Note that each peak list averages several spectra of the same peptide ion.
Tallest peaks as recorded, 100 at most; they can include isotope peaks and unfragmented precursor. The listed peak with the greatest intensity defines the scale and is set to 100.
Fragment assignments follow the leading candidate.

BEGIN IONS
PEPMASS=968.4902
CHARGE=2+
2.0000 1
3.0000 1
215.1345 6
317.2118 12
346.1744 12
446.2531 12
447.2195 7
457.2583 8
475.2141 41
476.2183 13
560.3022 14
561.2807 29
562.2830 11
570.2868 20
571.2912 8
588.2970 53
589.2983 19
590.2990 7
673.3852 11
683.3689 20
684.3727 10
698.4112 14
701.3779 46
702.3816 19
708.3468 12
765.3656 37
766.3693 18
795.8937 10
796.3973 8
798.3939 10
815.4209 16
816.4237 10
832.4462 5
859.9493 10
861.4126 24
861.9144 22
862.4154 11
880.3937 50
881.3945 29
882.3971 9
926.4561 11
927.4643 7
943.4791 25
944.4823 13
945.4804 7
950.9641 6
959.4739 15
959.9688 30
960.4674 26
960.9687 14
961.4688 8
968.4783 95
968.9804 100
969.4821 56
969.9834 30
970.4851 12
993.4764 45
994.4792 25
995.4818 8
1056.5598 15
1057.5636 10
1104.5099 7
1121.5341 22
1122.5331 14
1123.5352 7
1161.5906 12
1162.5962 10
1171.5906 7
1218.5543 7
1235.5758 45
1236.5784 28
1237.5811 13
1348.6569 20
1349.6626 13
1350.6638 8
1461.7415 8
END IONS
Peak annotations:
- y3 +LGK, 317.2118
- y4 +E, 446.2531
- y5 +D, 561.2807
- y6 +F, 708.3468
- y7 +G, 765.3656
- y8 +D, 880.3937
- y9 +L, 993.4764
- y10 +Q, 1121.5341
- y11 +N, 1235.5758
- y12 +L, 1348.6569
- y13 +L, 1461.7415
- y14(2+) +E, 795.8937
- y15(2+) +M, 861.4126
- b2 +TL, 215.1345
- b3 +M, 346.1744
- b4 +E, 475.2141
- b5 +L, 588.2970
- b6 +L, 701.3779
- b7 +N, 815.4209
- b8 +Q, 943.4791
- b9 +L, 1056.5598
- b10 +D, 1171.5906
- y10-17, 1104.5099
- y11-17, 1218.5543
- b5-18, 570.2868
- b6-18, 683.3689
- b7-17, 798.3939
- b8-17, 926.4561
- a4, 447.2195
- a5, 560.3022
- a6, 673.3852
- precursor-18(2+), 959.4739
- precursor-17(2+), 959.9688
- precursor(2+), 968.4783
- b4 M+1, 476.2183
- y5 M+1, 562.2830
- b5-18 M+1, 571.2912
- b5 M+1, 589.2983
- b5 M+2, 590.2990
- b6-18 M+1, 684.3727
- b6 M+1, 702.3816
- y7 M+1, 766.3693
- y14(2+) M+1, 796.3973
- b7 M+1, 816.4237
- y15(2+) M+1, 861.9144
- y15(2+) M+2, 862.4154
- y8 M+1, 881.3945
- y8 M+2, 882.3971
- b8-17 M+1, 927.4643
- b8 M+1, 944.4823
- b8 M+2, 945.4804
- precursor-17(2+) M+1, 960.4674
- precursor-17(2+) M+2, 960.9687
- precursor-17(2+) M+3, 961.4688
- precursor(2+) M+1, 968.9804
- precursor(2+) M+2, 969.4821
- precursor(2+) M+3, 969.9834
- y9 M+1, 994.4792
- y9 M+2, 995.4818
- b9 M+1, 1057.5636
- y10 M+1, 1122.5331
- y10 M+2, 1123.5352
- y11 M+1, 1236.5784
- y11 M+2, 1237.5811
- y12 M+1, 1349.6626
- y12 M+2, 1350.6638
Proposed peptide: TLMELLNQLDGFDELGK
Chance of being right: 99%
Elemental formula: C85H138N20O29S
Matched intensity: 95%
Backbone bonds with an ion: 13 of 16
Residues whose order the peaks leave open: T1-L2, L15-K17

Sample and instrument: The sample was obtained from Zea mays. Fragmented by CID.